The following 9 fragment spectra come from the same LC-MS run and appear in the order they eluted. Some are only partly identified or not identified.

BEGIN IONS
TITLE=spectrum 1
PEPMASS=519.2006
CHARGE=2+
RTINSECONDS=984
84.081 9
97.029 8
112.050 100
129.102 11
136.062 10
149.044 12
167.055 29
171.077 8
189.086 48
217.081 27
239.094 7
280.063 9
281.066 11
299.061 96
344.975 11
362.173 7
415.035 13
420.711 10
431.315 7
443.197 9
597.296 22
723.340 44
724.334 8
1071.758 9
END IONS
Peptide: SEGS(ph)PEHSK (confidence 90%)
Modified residues: phosphorylation on S4; Matched intensity: 32%; Neutral mass: 1036.387 Da
Labelled peaks: 597.296 is y5, 217.081 is b2, 129.102 is y1-H2O, 723.340 is y7-H3PO4, 362.173 is y7-H3PO4 2+, 189.086 is a2, 84.081 is imm. K-NH3

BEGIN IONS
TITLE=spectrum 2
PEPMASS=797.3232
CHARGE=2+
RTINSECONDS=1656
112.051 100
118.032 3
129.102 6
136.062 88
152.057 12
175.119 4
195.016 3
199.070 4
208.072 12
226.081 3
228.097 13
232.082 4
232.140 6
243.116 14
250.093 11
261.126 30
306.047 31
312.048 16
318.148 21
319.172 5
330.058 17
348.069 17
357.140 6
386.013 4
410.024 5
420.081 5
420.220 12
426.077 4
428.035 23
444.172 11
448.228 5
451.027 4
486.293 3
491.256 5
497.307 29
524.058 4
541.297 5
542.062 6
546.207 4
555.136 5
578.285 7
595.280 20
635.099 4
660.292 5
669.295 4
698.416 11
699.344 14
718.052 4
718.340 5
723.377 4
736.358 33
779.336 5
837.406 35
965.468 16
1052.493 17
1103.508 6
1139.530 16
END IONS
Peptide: TGS(ph)ESSQTGTSATSGR (confidence 85%); or T(ph)GSESSQTGTSATSGR (confidence 15%)
The site of the modification is ambiguous.
Modified residues: phosphorylation on S3; Matched intensity: 26%; Neutral mass: 1592.632 Da
Labelled peaks under the best match: 175.119 is y1, 232.140 is y2, 319.172 is y3, 420.220 is y4, 491.256 is y5, 578.285 is y6, 736.358 is y8, 837.406 is y9, 965.468 is y10, 1052.493 is y11, 1139.530 is y12, 718.340 is y8-H2O, 669.295 is y14-H3PO4 2+, 228.097 is b3-H3PO4, 357.140 is b4-H3PO4, 444.172 is b5-H3PO4

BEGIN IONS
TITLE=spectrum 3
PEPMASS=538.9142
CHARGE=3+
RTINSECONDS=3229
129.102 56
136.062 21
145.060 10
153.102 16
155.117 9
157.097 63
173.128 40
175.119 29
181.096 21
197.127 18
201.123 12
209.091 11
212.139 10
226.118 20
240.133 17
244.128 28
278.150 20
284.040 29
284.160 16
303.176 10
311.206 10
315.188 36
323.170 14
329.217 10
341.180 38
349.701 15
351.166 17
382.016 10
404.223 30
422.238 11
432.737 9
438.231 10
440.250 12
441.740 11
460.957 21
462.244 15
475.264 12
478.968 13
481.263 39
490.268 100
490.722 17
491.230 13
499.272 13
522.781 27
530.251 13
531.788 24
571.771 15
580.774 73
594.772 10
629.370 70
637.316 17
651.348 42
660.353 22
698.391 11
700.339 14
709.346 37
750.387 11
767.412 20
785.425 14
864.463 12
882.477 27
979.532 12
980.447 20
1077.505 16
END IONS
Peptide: VGSLT(ph)PPSS(ph)PKTQR (confidence 98%)
Modified residues: phosphorylation on T5 and phosphorylation on S9; Matched intensity: 54%; Neutral mass: 1613.721 Da
Labelled peaks: 175.119 is y1, 303.176 is y2, 404.223 is y3, 629.370 is y5, 315.188 is y5 2+, 980.447 is y8, 1077.505 is y9, 157.097 is b2, 244.128 is b3, 698.391 is y6-H3PO4, 349.701 is y6-H3PO4 2+, 785.425 is y7-H3PO4, 882.477 is y8-H3PO4, 441.740 is y8-H3PO4 2+, 979.532 is y9-H3PO4, 490.268 is y9-H3PO4 2+, 530.251 is y9-H2O 2+, 580.774 is y10-H3PO4 2+, 637.316 is y11-H3PO4 2+, 709.346 is y13-H3PO4 2+, 226.118 is b3-H2O, 440.250 is b5-H3PO4, 129.102 is a2, 145.060 is GS internal, 173.128 is SL-CO internal, 201.123 is SL internal

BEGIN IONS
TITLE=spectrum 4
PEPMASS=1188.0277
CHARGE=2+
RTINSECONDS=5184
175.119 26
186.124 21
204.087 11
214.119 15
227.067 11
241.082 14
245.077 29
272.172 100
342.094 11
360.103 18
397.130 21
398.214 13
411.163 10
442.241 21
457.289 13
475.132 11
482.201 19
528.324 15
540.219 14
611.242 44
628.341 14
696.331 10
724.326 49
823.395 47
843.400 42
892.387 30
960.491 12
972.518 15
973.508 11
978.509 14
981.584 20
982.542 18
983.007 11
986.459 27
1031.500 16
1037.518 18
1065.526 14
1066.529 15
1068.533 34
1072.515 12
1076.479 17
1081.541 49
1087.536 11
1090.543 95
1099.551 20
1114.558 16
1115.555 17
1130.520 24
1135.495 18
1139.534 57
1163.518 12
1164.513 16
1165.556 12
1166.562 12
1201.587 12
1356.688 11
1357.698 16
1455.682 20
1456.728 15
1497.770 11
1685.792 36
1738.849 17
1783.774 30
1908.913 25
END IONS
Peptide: TDHGAEIVYKSPVVS(ph)GDTS(ph)PR (confidence 85%)
Modified residues: phosphorylation on S15 and phosphorylation on S19; Matched intensity: 32%; Neutral mass: 2374.041 Da
Labelled peaks: 175.119 is y1, 272.172 is y2, 540.219 is y4, 411.163 is b4, 482.201 is b5, 611.242 is b6, 724.326 is b7, 823.395 is b8, 986.459 is b9, 1114.558 is b10, 1201.587 is b11, 442.241 is y4-H3PO4, 1076.479 is y10-H3PO4, 1163.518 is y11-H3PO4, 696.331 is a7, 1115.555 is b10 iso1, 1164.513 is y11-H3PO4 iso1

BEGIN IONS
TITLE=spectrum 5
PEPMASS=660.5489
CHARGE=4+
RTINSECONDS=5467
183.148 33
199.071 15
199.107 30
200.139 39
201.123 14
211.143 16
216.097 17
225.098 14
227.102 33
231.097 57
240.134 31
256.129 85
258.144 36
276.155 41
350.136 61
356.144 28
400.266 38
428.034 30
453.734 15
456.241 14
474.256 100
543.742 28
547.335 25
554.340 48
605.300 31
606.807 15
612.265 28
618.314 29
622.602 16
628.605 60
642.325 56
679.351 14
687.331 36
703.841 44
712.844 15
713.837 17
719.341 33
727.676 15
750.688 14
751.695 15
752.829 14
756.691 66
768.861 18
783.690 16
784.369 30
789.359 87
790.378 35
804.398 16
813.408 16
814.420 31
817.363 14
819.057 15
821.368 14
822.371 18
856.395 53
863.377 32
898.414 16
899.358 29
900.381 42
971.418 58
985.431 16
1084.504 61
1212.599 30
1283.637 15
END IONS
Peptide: SS(ph)VSSRQSDENVAKLDHNMPTEK (confidence 45%); or S(ph)SVSSRQSDENVAKLDHNMPTEK (confidence 20%); or SSVS(ph)SRQSDENVAKLDHNMPTEK (confidence 10%); or SSVSS(ph)RQSDENVAKLDHNMPTEK (confidence 10%)
The site of the modification is ambiguous.
Neutral mass: 2638.166 Da
Labelled peaks under the best match: 276.155 is y2, 474.256 is y4, 605.300 is y5, 719.341 is y6, 856.395 is y7, 971.418 is y8, 1084.504 is y9, 1212.599 is y10, 606.807 is y10 2+, 1283.637 is y11, 642.325 is y11 2+, 813.408 is y14 2+, 899.358 is b8, 258.144 is y2-H2O, 456.241 is y4-H2O, 804.398 is y14-H2O 2+, 256.129 is b3-H3PO4

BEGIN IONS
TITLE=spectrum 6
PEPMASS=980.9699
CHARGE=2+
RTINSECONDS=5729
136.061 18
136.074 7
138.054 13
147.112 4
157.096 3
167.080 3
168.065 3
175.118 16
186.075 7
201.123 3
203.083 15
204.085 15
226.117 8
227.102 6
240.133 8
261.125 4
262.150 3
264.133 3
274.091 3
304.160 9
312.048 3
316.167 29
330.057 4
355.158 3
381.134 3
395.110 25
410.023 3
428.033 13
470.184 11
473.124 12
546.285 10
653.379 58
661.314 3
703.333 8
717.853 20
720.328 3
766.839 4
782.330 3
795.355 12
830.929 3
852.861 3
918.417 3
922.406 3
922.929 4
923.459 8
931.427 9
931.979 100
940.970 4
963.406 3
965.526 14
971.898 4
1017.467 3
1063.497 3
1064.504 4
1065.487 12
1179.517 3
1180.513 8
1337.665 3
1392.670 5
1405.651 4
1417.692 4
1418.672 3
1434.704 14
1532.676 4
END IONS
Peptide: MALLPQEDATAS(ph)PPRQR (confidence 85%)
Modified residues: phosphorylation on S12; Matched intensity: 50%; Neutral mass: 1959.925 Da
Labelled peaks: 175.118 is y1, 653.379 is y5, 1063.497 is y9, 1532.676 is y13, 766.839 is y13 2+, 203.083 is b2, 316.167 is b3, 965.526 is y9-H3PO4, 1434.704 is y13-H3PO4, 717.853 is y13-H3PO4 2+, 830.929 is y15-H3PO4 2+, 931.979 is p-H3PO4 2+, 226.117 is PQ internal, 355.158 is PQE internal, 470.184 is PQED internal

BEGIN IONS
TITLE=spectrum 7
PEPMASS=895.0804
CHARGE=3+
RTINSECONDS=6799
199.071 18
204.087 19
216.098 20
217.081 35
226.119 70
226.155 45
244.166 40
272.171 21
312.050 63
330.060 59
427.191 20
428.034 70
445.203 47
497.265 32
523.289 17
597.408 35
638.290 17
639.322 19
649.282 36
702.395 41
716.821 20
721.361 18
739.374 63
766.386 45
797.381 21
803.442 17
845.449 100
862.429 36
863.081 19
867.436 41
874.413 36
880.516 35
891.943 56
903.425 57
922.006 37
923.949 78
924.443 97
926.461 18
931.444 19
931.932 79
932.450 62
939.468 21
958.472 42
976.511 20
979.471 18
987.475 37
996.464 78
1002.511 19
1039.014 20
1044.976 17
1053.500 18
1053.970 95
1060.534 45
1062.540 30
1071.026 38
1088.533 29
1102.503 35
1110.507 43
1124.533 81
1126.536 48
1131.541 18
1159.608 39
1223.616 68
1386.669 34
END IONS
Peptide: SGAQTPKS(ph)PPEHYVQETPLM(ox)FSR (confidence 98%)
Modified residues: phosphorylation on S8 and oxidation on M20; Matched intensity: 42%; Neutral mass: 2682.219 Da
Labelled peaks: 766.386 is y6, 867.436 is y7, 996.464 is y8, 1124.533 is y9, 1223.616 is y10, 1386.669 is y11, 923.949 is y15 2+, 216.098 is b3, 445.203 is b5, 649.282 is b12 2+, 702.395 is y6-CH4SO, 803.442 is y7-CH4SO, 979.471 is y8-NH3, 1060.534 is y9-CH4SO, 1159.608 is y10-CH4SO, 891.943 is y15-CH4SO 2+, 958.472 is y16-H3PO4 2+, 1071.026 is y18-H3PO4 2+, 427.191 is b5-H2O, 739.374 is b8-H3PO4, 1062.540 is b11-H3PO4, 862.429 is p-H3PO4 3+, 924.443 is y15 2+ iso1

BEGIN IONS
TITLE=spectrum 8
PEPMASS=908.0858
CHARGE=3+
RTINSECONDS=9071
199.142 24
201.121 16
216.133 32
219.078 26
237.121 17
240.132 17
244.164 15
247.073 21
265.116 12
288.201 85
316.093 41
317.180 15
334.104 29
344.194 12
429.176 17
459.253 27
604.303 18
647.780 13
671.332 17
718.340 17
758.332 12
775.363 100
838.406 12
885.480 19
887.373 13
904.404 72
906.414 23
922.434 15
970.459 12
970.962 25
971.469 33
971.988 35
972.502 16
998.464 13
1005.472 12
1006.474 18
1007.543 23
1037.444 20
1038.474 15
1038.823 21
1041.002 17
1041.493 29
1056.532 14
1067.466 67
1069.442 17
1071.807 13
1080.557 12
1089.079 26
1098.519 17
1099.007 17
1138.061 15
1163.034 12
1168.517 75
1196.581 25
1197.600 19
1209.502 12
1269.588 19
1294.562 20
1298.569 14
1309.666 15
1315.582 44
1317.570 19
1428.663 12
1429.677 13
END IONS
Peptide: VVTEKS(ph)PTDWALFTYEGNSNDIR (confidence 90%); or VVTEKSPT(ph)DWALFTYEGNSNDIR (confidence 5%)
The site of the modification is ambiguous.
Modified residues: phosphorylation on S6; Matched intensity: 48%; Neutral mass: 2721.236 Da
Labelled peaks under the best match: 288.201 is y2, 604.303 is y5, 718.340 is y6, 775.363 is y7, 904.404 is y8, 1067.466 is y9, 1168.517 is y10, 1315.582 is y11, 1428.663 is y12, 199.142 is b2, 1037.444 is b9, 1294.562 is b11, 647.780 is b11 2+, 758.332 is y7-NH3, 887.373 is y8-NH3, 1098.519 is y19-H3PO4 2+, 1163.034 is y20-H3PO4 2+, 1196.581 is b11-H3PO4, 1309.666 is b12-H3PO4, 1209.502 is b21-NH3 2+, 201.121 is VT internal, 237.121 is TY-CO internal, 265.116 is TY internal, 1429.677 is y12 iso1

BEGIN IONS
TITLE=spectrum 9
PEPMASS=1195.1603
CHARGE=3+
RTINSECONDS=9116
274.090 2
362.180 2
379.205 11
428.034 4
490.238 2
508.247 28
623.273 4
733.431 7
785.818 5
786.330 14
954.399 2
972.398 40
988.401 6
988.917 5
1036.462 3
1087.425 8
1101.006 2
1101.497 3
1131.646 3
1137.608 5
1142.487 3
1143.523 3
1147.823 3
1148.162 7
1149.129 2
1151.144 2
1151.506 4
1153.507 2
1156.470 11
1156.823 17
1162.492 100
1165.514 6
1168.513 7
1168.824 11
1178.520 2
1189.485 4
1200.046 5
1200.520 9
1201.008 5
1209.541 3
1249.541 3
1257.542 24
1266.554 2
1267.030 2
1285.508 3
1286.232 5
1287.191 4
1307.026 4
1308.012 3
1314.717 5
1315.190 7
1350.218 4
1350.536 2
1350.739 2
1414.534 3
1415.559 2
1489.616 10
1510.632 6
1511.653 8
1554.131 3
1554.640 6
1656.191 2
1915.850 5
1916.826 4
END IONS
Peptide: TGYGGGFNERENVEYIEREES(ph)DGEYDEFGR (confidence 90%)
Modified residues: phosphorylation on S21; Matched intensity: 68%; Neutral mass: 3582.459 Da
Labelled peaks: 379.205 is y3, 508.247 is y4, 623.273 is y5, 786.330 is y6, 972.398 is y8, 1087.425 is y9, 1415.559 is y22 2+, 1168.513 is b11, 1510.632 is b14, 1915.850 is b17, 1036.462 is b18 2+, 1101.006 is b19 2+, 1165.514 is b20 2+, 362.180 is y3-NH3, 490.238 is y4-H2O, 954.399 is y8-H2O, 1156.470 is y10-H3PO4, 1285.508 is y11-H3PO4, 1414.534 is y12-H3PO4, 785.818 is y13-H3PO4 2+, 988.401 is y16-H3PO4 2+, 1200.046 is b21-H3PO4 2+, 1257.542 is b22-H3PO4 2+, 1489.616 is b26-H3PO4 2+, 1554.131 is b27-H3PO4 2+, 1656.191 is b29-H3PO4 2+, 1162.492 is p-H3PO4 3+, 1189.485 is p-NH3 3+, 1554.640 is b27-H3PO4 2+ iso1

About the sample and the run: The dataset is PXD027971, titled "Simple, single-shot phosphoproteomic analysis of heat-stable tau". Species listed for the study: Macaca mulatta and Rattus norvegicus. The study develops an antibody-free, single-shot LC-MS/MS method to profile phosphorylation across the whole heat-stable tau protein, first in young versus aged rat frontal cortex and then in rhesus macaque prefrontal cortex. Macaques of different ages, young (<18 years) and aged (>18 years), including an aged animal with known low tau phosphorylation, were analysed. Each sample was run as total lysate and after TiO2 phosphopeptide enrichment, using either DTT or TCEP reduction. Recorded for this sample: material: dorsolateral prefrontal cortex; time: 28.6 years of age; age group: aged; extract: heat-stable fraction, TiO2 phosphopeptide enrichment. The proteins were cleaved with trypsin. Analysis was carried out on Q Exactive.